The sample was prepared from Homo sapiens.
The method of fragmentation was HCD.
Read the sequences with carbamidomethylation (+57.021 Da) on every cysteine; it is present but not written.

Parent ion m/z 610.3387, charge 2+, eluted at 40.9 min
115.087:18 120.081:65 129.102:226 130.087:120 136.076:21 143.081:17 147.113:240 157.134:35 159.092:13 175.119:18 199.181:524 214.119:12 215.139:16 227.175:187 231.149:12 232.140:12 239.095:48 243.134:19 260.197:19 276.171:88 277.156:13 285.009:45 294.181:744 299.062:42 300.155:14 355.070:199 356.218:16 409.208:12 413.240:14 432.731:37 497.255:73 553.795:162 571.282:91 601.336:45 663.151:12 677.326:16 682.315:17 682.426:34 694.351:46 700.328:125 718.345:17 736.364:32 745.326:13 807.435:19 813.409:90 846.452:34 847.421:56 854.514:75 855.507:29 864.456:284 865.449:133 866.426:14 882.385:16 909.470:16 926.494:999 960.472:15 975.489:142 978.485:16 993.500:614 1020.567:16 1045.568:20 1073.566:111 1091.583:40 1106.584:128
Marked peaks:
* 147.113 = y1
* 294.181 = y2
* 409.208 = y3
* 694.351 = y5
* 807.435 = y6
* 864.456 = y7
* 432.731 = y7^2+
* 993.500 = y8
* 497.255 = y8^2+
* 1106.584 = y9
* 553.795 = y9^2+
* 227.175 = b2
* 356.218 = b3
* 413.240 = b4
* 682.426 = b6
* 926.494 = b8
* 1073.566 = b9
* 129.102 = y1-H2O
* 130.087 = y1-NH3
* 276.171 = y2-H2O
* 277.156 = y2-NH3
* 677.326 = y5-NH3
* 846.452 = y7-H2O
* 975.489 = y8-H2O
* 909.470 = b8-NH3
* 199.181 = a2
* 1045.568 = a9
* 601.336 = parent-H2O^2+
* 215.139 = internal LE-CO
* 243.134 = internal LE
* 300.155 = internal LEG
* 120.081 = imm(F)
Interpretation: LLEGIREDFK
Estimated confidence: firm
Modifications: none
Chemical formula: C55H90N14O17
Explained intensity: 79%
Cleavages seen: 9 of 9
Residues whose order the peaks leave open: none